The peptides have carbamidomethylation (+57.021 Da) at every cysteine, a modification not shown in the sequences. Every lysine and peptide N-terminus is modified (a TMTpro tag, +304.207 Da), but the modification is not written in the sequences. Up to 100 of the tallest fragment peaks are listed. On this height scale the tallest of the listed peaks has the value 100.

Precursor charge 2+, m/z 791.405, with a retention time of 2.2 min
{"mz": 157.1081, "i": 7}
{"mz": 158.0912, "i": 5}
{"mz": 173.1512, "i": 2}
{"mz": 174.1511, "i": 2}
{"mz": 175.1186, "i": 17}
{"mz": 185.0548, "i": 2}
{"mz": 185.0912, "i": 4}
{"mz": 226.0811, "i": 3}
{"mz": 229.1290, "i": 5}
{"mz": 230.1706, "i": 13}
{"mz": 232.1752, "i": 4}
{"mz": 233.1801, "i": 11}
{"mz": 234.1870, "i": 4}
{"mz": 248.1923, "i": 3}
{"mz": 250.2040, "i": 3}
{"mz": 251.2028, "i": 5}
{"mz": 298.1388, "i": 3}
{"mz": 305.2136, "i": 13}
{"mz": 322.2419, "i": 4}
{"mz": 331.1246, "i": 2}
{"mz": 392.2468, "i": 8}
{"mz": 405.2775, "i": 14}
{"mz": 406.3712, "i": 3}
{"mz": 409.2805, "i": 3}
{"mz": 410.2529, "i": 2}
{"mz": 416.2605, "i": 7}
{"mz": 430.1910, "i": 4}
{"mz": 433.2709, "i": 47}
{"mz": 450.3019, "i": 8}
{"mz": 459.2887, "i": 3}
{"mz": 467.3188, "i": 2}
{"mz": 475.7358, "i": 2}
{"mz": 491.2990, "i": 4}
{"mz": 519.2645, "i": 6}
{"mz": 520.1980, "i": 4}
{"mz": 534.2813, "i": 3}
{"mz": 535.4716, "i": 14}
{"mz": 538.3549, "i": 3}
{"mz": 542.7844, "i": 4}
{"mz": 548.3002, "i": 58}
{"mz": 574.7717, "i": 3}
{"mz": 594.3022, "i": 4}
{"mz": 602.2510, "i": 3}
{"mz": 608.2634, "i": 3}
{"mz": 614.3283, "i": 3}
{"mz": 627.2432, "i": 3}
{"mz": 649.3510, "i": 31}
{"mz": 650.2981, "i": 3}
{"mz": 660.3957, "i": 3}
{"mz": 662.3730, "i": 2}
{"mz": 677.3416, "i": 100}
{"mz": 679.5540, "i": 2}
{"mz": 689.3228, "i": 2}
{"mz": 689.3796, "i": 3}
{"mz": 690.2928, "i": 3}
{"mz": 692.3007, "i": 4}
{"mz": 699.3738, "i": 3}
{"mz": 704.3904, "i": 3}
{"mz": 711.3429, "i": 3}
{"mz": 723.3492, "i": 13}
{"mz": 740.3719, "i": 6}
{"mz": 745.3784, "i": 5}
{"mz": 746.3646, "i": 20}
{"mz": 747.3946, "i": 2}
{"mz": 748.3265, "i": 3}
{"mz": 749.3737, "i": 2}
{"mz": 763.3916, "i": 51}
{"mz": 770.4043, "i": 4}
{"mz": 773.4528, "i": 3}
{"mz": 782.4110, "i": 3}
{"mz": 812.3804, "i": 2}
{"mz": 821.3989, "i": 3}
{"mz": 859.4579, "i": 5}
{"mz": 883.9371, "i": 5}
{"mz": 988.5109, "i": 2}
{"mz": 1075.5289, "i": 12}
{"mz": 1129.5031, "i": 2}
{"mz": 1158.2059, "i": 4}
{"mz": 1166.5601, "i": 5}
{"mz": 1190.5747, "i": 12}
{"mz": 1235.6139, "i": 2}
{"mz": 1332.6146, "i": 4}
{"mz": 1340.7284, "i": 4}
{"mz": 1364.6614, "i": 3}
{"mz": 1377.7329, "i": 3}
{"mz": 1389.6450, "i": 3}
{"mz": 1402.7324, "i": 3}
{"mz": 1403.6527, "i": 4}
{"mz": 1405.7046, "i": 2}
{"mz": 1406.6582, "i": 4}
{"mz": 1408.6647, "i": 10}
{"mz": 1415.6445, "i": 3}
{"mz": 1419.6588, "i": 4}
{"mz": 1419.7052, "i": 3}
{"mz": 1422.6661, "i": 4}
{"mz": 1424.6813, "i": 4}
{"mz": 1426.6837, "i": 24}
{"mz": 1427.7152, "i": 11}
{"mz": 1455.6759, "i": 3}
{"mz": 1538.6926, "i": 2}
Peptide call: SDSELNSEVAAR [0.99]
PTMs: only the fixed ones | Molecular formula: C58[13C]7H109N17[15N]2O26 | Explained intensity: 19% | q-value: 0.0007 | Species: Homo sapiens | Measured neutral mass: 1580.795 Da | Residues whose order the peaks leave open: N6-E8, V9-A11
Fragment annotation: 157.11 y1-H2O; 158.09 y1-NH3; 175.12 y1; 229.13 y2-NH3; 305.21 intact tag; 392.25 b1; 416.26 y4; 594.30 b3; 614.33 y6-H2O; 723.35 b4; 746.36 y7; 782.41 parent-H2O++; 859.46 y8; 988.51 y9; 1075.53 y10; 1166.56 b8; 1190.57 y11

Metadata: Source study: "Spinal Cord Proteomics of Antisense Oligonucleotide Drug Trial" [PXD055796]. The sample was sourced from Homo sapiens. The peptides come from proteins digested with trypsin. Spectra were acquired by HCD fragmentation; the instrument was Orbitrap Astral.